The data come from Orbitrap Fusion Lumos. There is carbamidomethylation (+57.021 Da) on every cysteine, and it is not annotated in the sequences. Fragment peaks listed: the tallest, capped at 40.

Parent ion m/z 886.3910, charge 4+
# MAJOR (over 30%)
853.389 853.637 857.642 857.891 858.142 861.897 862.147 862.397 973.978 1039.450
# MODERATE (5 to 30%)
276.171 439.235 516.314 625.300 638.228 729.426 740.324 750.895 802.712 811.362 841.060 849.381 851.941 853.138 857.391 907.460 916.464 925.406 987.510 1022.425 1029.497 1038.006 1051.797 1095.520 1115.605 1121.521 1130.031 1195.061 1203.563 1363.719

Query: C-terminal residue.
Arginine, R.

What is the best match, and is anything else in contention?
{"KFYGEDANNFS[+79.9663]DQDETTHTFKEENVELVR": 0.98}

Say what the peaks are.
516.314 -> y4, 729.426 -> y6, 987.510 -> y8, 1115.605 -> y9, 1363.719 -> y11, 750.895 -> y12^2, 851.941 -> y14^2, 916.464 -> y15^2, 973.978 -> y16^2, 1038.006 -> y17^2, 1095.520 -> y18^2, 276.171 -> b2, 439.235 -> b3, 625.300 -> b5, 740.324 -> b6, 811.362 -> b7, 925.406 -> b8, 1039.450 -> b9, 907.460 -> y15-H2O^2, 1029.497 -> y17-NH3^2, 1130.031 -> y19-H3PO4^2, 1203.563 -> y20-H3PO4^2, 1022.425 -> b9-NH3, 861.897 -> precursor-H3PO4^4, 862.147 -> precursor-H3PO4^4 13C, 862.397 -> precursor-H3PO4^4 13C2

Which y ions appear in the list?
y4, y6, y8, y9, y11, y12, y14, y15, y16, y17 and y18.